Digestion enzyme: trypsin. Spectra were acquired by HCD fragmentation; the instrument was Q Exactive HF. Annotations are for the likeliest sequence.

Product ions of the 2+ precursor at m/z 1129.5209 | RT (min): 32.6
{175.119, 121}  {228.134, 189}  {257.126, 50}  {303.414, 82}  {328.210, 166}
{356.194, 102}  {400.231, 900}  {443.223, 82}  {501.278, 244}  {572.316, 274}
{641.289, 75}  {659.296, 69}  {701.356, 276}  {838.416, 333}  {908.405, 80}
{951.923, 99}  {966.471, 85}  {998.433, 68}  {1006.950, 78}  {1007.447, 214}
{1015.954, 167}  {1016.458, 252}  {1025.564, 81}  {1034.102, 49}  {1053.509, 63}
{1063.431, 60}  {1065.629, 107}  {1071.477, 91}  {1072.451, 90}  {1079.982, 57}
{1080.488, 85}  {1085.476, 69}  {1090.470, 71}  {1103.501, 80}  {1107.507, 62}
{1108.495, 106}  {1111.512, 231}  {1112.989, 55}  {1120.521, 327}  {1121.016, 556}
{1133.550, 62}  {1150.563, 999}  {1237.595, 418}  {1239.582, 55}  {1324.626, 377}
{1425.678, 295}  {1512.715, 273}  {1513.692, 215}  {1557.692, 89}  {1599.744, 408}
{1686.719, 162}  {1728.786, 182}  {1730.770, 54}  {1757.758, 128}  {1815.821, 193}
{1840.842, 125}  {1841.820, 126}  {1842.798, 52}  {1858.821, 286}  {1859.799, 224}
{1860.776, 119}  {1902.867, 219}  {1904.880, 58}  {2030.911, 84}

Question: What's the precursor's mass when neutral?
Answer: From (m/z − 1.00728) × 2 we get 2257.027 Da.

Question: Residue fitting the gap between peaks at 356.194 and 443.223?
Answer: Gap of 87.029 observed, consistent with residue mass 87.032 for serine (S).

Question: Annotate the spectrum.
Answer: 175.119 = y1 +R | 400.231 = y4 +PGA | 501.278 = y5 +T | 572.316 = y6 +A | 701.356 = y7 +E | 838.416 = y8 +H | 966.471 = y9 +Q | 1053.509 = y10 +S | 1150.563 = y11 +P | 1237.595 = y12 +S | 1324.626 = y13 +S | 1425.678 = y14 +T | 1512.715 = y15 +S | 1599.744 = y16 +S | 1728.786 = y17 +E | 1815.821 = y18 +S | 908.405 = y18²⁺ | 1902.867 = y19 +S | 951.923 = y19²⁺ | 2030.911 = y20 +Q | 1015.954 = y20²⁺ | 1079.982 = y21²⁺ +Q | 228.134 = b2 +VQ | 356.194 = b3 +Q | 443.223 = b4 +S | 659.296 = b6 +SE | 1108.495 = b11 | 1557.692 = b15 | 1686.719 = b16 +E | 1757.758 = b17 +A | 1858.821 = b18 +T | 1006.950 = b20²⁺ +PG | 1133.550 = y11-NH3 | 1007.447 = y20-NH3²⁺ | 1071.477 = y21-NH3²⁺ | 641.289 = b6-H2O | 1090.470 = b11-H2O | 998.433 = b20-NH3²⁺ | 1080.488 = a11 | 1120.521 = precursor-H2O²⁺ | 1121.016 = precursor-NH3²⁺ | 257.126 = internal QQ | 1016.458 = y20²⁺ 13C

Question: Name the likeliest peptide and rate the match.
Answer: VQQSSESSTSSPSQHEATPGAR, 99%

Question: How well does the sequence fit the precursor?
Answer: We calculate m/z 1129.5176, so the error is +2.9 ppm.

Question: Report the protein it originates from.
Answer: Zinc finger CCCH domain-containing protein 11A (ZC3H11A, O75152), residues 485 to 506; it is shared, with other genes numbering 2.

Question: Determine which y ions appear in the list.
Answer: y1, y4, y5, y6, y7, y8, y9, y10, y11, y12, y13, y14, y15, y16, y17, y18, y19, y20 and y21.

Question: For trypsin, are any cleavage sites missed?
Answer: It has none.